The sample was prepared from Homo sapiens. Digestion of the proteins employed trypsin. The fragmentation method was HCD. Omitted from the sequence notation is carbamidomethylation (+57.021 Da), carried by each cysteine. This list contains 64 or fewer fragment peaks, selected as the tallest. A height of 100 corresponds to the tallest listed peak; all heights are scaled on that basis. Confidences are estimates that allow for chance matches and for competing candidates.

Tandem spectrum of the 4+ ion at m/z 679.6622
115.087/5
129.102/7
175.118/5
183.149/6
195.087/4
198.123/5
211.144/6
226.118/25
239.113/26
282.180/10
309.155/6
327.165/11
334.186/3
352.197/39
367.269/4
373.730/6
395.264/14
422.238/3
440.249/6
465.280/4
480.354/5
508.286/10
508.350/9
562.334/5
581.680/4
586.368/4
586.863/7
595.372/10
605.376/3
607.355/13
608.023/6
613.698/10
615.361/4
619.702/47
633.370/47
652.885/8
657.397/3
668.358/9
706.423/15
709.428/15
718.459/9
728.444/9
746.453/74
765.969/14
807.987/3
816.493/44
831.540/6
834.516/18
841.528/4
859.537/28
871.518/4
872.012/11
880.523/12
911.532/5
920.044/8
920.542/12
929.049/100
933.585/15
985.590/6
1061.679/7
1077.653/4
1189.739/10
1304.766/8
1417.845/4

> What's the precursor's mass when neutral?
Subtract 1.00728 from the m/z and multiply the result by 4: 2714.620 Da.

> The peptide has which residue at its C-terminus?
The residue is arginine (R).

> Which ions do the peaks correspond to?
175.118 is y1+, 508.286 is y4+, 607.355 is y5+, 706.423 is y6+, 834.516 is y7+, 933.585 is y8+, 1061.679 is y9+, 1189.739 is y10+, 595.372 is y10++, 1304.766 is y11+, 652.885 is y11++, 1417.845 is y12+, 709.428 is y12++, 765.969 is y13++, 816.493 is y14++, 880.523 is y15++, 929.049 is y16++, 619.702 is y16+++, 985.590 is y17++, 657.397 is y17+++, 1077.653 is y19++, 239.113 is b2+, 352.197 is b3+, 562.334 is b5+, 633.370 is b6+, 746.453 is b7+, 373.730 is b7++, 859.537 is b8+, 586.863 is y10-NH3++, 807.987 is y14-NH3++, 871.518 is y15-H2O++, 872.012 is y15-NH3++, 920.044 is y16-H2O++, 920.542 is y16-NH3++, 334.186 is b3-H2O+, 615.361 is b6-H2O+, 728.444 is b7-H2O+, 841.528 is b8-H2O+, 605.376 is a6+, 718.459 is a7+, 831.540 is a8+, 183.149 is int. LP-CO, 198.123 is int. PQ-CO, 211.144 is int. LP, 226.118 is int. PQ, 282.180 is int. PLA, 309.155 is int. PQT-H2O, 327.165 is int. PQT, 395.264 is int. LPLA, 440.249 is int. LPQT, 508.350 is int. PLALL, 668.358 is int. PQTLLD

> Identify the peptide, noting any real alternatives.
THLPLALLPQTLLDQKVKVVYVAR
Est. probability: 0.99

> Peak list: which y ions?
y1, y4, y5, y6, y7, y8, y9, y10, y11, y12, y13, y14, y15, y16, y17 and y19.